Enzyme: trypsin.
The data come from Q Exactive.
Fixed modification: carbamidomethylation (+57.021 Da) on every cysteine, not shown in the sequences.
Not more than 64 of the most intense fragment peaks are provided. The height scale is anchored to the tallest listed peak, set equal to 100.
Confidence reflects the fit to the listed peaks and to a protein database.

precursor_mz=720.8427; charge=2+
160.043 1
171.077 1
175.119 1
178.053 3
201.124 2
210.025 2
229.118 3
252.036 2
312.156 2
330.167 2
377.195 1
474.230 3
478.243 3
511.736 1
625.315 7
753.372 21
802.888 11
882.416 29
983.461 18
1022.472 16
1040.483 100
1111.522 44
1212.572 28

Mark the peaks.
175.119 -> y1 | 377.195 -> y3 | 478.243 -> y4 | 625.315 -> y5 | 753.372 -> y6 | 882.416 -> y7 | 983.461 -> y8 | 1040.483 -> y9 | 1111.522 -> y10 | 1212.572 -> y11 | 229.118 -> b2 | 330.167 -> b3 | 1022.472 -> y9-H2O | 511.736 -> y9-H2O 2+ | 312.156 -> b3-H2O | 201.124 -> a2

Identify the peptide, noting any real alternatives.
LDTAGTEQFTAMR
Reliability: 0.99
Competing matches: n/a

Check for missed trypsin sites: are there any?
It has none.